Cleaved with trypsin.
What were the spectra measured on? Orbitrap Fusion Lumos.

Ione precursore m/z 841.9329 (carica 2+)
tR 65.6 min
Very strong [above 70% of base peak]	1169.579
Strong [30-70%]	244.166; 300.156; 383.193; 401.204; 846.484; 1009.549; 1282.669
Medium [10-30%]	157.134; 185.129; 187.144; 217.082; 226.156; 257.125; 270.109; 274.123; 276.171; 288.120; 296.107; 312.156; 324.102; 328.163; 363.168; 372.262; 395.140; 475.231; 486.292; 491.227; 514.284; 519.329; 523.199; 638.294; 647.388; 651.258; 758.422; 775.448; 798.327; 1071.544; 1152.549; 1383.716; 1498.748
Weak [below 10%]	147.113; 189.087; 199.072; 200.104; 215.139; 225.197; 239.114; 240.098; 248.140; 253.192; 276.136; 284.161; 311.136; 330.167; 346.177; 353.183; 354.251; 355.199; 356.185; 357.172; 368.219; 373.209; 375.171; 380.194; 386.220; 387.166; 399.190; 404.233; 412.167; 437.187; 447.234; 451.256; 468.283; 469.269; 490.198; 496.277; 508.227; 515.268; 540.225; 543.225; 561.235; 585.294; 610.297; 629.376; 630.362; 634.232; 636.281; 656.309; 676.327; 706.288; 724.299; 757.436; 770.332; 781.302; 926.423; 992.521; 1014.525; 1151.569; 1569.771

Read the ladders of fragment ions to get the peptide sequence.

The precursor m/z of 841.9329 at charge 2+ translates to a neutral mass of 1681.851 Da.

Stepping through the y ions from the C-terminus, beginning from water plus a proton (19.018):
y1 147.113: +128.095 = K
y2 244.166: +97.053 = P
y3 372.262: +128.096 = K
y4 519.329: +147.067 = F
y5 647.388: +128.059 = Q
y6 775.448: +128.060 = Q
y7 846.484: +71.036 = A
y8 1009.549: +163.065 = Y
y9 1169.579: +160.030 = C(+57.02)
y10 1282.669: +113.090 = L/I
y11 1383.716: +101.047 = T
y12 1498.748: +115.032 = D
y13 1569.771: +71.023 = A
Last y ion to whole peptide (MH+): 113.09 = L/I

b series from the N-terminal end, starting value H+ (1.007):
b2 185.129: +184.122 = a gap that could be A + L/I
b3 300.156: +115.027 = D
b4 401.204: +101.048 = T
b5 514.284: +113.080 = L/I

The matching peptide is LADTLC(+57.02)YAQQFKPK; 1681.850 Da is its calculated mass. The masses do not tell L from I, so that choice is not read from the ladders.

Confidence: 99%
Interpreted peaks:
147.113: y1
157.134: a2
185.129: b2
187.144: internal TL-28
189.087: internal DT-28
199.072: internal DT-18
200.104: internal AQ
215.139: internal TL
217.082: internal DT
226.156: y2-18
244.166: y2
248.140: internal QF-28
257.125: internal QQ
270.109: internal ADT-18
274.123: internal LC(+57.02)
276.136: internal QF
276.171: internal FK
288.120: internal ADT
296.107: internal C(+57.02)Y-28
300.156: b3
312.156: internal DTL-18
324.102: internal C(+57.02)Y
328.163: internal AQQ
330.167: internal DTL
354.251: y3-18
363.168: internal YAQ
372.262: y3
373.209: a4
375.171: internal TLC(+57.02)
383.193: b4-18
395.140: internal C(+57.02)YA
401.204: b4
404.233: internal QFK
437.187: internal LC(+57.02)Y
475.231: internal AQQF
486.292: a5
490.198: internal DTLC(+57.02)
491.227: internal YAQQ
496.277: b5-18
508.227: internal LC(+57.02)YA
514.284: b5
519.329: y4
523.199: internal C(+57.02)YAQ
585.294: y9^2
630.362: y5-17
647.388: y5
656.309: b6-18
758.422: y6-17
775.448: y6
846.484: y7
992.521: y8-17
1009.549: y8
1152.549: y9-17
1169.579: y9
1282.669: y10
1383.716: y11
1498.748: y12
1569.771: y13